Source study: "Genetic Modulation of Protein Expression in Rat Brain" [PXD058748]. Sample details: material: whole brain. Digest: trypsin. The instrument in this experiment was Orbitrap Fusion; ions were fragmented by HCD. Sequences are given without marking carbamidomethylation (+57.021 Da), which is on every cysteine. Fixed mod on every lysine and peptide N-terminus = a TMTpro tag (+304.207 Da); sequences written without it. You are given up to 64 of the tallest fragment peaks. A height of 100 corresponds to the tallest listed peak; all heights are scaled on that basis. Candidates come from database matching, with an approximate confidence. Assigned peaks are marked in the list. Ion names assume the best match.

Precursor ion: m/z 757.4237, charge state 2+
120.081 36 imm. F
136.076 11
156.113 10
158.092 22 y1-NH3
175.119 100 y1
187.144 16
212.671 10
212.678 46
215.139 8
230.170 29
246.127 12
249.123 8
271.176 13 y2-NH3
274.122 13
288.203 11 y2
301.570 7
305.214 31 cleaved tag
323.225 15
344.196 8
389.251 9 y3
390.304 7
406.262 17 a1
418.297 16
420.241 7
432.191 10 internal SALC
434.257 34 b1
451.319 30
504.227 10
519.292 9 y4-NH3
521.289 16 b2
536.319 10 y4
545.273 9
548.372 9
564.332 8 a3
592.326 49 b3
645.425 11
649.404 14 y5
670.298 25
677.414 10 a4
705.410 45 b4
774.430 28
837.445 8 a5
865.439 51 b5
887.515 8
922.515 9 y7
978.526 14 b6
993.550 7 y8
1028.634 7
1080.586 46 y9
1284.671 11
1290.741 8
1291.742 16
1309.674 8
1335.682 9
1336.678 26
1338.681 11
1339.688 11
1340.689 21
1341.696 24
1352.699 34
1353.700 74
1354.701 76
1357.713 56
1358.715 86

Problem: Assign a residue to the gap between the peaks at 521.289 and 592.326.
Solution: Spacing 71.037 -> alanine (A), residue mass 71.037.

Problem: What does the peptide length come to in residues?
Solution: 10 amino acid residues.

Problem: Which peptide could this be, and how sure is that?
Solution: ESALCLFTLR, 0.99

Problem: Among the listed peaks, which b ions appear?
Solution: b1, b2, b3, b4, b5 and b6.

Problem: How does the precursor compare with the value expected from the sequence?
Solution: By calculation the m/z is 757.4220, which means an error of +2.2 ppm.